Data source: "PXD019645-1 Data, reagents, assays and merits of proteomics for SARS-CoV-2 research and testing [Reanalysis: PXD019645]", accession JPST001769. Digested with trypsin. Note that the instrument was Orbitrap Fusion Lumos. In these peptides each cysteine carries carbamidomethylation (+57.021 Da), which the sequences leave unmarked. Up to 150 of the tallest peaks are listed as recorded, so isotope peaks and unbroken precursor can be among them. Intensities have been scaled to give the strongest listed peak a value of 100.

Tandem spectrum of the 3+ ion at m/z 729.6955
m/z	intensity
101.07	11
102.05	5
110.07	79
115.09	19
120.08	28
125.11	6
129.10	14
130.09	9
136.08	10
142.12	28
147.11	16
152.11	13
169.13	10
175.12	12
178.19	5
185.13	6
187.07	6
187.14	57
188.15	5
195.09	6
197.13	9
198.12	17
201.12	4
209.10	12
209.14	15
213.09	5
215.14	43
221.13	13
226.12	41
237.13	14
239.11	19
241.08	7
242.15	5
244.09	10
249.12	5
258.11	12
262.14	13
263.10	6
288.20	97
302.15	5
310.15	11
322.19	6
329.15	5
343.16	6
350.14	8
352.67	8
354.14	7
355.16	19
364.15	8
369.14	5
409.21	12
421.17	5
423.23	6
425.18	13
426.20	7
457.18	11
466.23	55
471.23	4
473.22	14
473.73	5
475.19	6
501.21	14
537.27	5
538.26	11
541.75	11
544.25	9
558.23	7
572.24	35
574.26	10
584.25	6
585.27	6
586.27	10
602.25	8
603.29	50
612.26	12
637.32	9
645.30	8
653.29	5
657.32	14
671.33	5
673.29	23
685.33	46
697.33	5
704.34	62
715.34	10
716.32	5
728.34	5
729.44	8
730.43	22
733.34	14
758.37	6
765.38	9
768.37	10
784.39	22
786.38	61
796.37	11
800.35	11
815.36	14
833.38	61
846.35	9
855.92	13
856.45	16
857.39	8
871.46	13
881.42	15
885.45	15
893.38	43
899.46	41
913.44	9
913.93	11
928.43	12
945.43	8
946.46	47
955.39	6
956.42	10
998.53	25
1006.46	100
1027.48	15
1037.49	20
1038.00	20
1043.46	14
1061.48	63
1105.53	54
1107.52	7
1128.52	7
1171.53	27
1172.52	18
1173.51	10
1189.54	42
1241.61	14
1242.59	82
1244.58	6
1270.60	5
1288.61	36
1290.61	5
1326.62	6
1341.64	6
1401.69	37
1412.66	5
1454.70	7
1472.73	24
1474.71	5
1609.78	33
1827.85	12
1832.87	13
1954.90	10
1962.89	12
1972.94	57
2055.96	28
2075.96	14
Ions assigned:
| m/z | ion |
|---|---|
| 101.07 | immonium Q |
| 102.05 | immonium E |
| 110.07 | immonium H |
| 120.08 | immonium F |
| 129.10 | y1-H2O+ |
| 130.09 | y1-NH3+ |
| 147.11 | y1+ |
| 185.13 | int(AL) |
| 187.14 | a2+ |
| 188.15 | a2+ M+1 |
| 195.09 | int(HG) |
| 197.13 | b2-H2O+ |
| 209.10 | int(HA) |
| 215.14 | b2+ |
| 221.13 | int(TF-CO) |
| 239.11 | int(TH) |
| 244.09 | int(QD) |
| 249.12 | int(TF) |
| 262.14 | y2+ |
| 263.10 | int(FD) |
| 302.15 | y5++ |
| 310.15 | int(THA) |
| 322.19 | int(HAL) |
| 343.16 | int(VQD) |
| 352.67 | y6++ |
| 354.14 | int(DTH) |
| 364.15 | int(TFD) |
| 409.21 | y3+ |
| 423.23 | int(THAL) |
| 425.18 | int(DTHA) |
| 457.18 | int(HGFD) |
| 466.23 | y4+ |
| 473.73 | y8++ |
| 501.21 | int(FDTH) |
| 585.27 | y5-H2O+ |
| 586.27 | y10-H2O++ |
| 603.29 | y5+ |
| 697.33 | b6-H2O+ |
| 704.34 | y6+ |
| 715.34 | b6+ |
| 768.37 | b7-H2O+ |
| 784.39 | b14-NH3++ |
| 786.38 | b7+ |
| 815.36 | y7-H2O+ |
| 833.38 | y7+ |
| 855.92 | y15++ |
| 871.46 | a8+ |
| 881.42 | b16-NH3++ |
| 899.46 | b8+ |
| 913.44 | y16++ |
| 913.93 | y16++ M+1 |
| 946.46 | y8+ |
| 998.53 | b9+ |
| 1037.49 | y18++ |
| 1061.48 | y9+ |
| 1171.53 | y10-H2O+ |
| 1172.52 | y10-H2O+ M+1 |
| 1189.54 | y10+ |
| 1241.61 | b11+ |
| 1270.60 | y11-H2O+ |
| 1288.61 | y11+ |
| 1401.69 | y12+ |
| 1472.73 | y13+ |
| 1609.78 | y14+ |
| 1972.94 | y17+ |
| 2055.96 | y18-H2O+ |
ID: LTFDTHALVQDLETHGFDK
Confidence: near certain, 99%
Modifications: none
Elemental formula: C98H147N25O32
Explained intensity: 53%
Bonds covered: 18 of 18
Stretches of unproven order: none